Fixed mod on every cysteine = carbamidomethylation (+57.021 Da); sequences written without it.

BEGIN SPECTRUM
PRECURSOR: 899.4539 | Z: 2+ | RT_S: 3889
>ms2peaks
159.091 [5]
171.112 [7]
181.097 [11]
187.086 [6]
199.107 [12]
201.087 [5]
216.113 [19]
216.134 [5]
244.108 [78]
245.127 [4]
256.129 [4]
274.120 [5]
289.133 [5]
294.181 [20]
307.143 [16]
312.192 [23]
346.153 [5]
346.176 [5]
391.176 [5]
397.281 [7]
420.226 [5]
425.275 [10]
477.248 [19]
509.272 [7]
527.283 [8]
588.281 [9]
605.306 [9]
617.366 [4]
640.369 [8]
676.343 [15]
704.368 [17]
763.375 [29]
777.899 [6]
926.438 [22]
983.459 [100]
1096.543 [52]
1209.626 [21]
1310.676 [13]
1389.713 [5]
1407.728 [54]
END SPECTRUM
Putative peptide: GWFPTLLGYSAQGLCK (99%)
Formula: C84H124N20O22S
Calculated monoisotopic mass: 1796.8920 Da
Error: +0.7 ppm
Explained intensity: 91%
Cleavages seen: 13 of 15
Residues whose order the peaks leave open: G1-W2, C15-K16
Fragment ions: 159.091 is imm(W) | 171.112 is internal-LG | 181.097 is internal-PT-H2O | 199.107 is internal-PT | 216.113 is a2 | 244.108 is b2 | 245.127 is internal-FP | 274.120 is internal-LC | 289.133 is y2-H2O | 294.181 is internal-PTL-H2O | 307.143 is y2 | 312.192 is internal-PTL | 346.176 is internal-FPT | 391.176 is b3 | 420.226 is y3 | 425.275 is internal-PTLL | 477.248 is y4 | 588.281 is y5-NH3 | 605.306 is y5 | 676.343 is y6 | 704.368 is y13^2 | 763.375 is y7 | 777.899 is y14^2 | 926.438 is y8 | 983.459 is y9 | 1096.543 is y10 | 1209.626 is y11 | 1310.676 is y12 | 1389.713 is y13-H2O | 1407.728 is y13

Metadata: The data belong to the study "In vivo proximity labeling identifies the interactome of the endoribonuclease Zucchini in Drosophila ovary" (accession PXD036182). Sampled organism(s): Drosophila melanogaster. Recorded for this sample: material: ovary; extract: streptavidin-enriched biotinylated peptides. Digestion enzyme: trypsin. Acquired on Orbitrap Eclipse with HCD.